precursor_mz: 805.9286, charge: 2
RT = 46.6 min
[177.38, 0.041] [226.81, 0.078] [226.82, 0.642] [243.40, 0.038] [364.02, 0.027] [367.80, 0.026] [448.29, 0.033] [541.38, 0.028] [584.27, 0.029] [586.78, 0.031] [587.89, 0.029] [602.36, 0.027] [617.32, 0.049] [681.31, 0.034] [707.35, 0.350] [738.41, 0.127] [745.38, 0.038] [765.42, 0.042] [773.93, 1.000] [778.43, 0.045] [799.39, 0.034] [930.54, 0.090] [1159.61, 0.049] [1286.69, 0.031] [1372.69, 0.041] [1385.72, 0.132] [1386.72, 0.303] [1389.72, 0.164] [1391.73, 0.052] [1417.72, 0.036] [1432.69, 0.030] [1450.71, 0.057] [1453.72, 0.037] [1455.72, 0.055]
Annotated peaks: 602.36 y5+ | 617.32 b3-CH4SO+ | 681.31 b3+ | 773.93 precursor-CH4SO++ | 930.54 y8+ | 1159.61 y10+
Peptide call: [TMTpro]-M[Oxidation]NDIQSQIVSR
Confidence in the match: good, 90%
PTMs: a TMTpro tag on the N-terminus and oxidation on M1; Formula: C60[13C]7H116N18[15N]2O23S; Share of listed intensity explained: 33%; From protein: L-glutamate gamma-semialdehyde dehydrogenase (putA, Q6MNK1); Location: 1-11

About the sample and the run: Source species: Bdellovibrio bacteriovorus HD100. Sample conditions: strain: HD100 and K-12 MG1655; material: cell pellet; genotype: wild type; medium: Ca/HEPES buffer. Proteolysis was carried out with trypsin. Spectra from Orbitrap Fusion Lumos.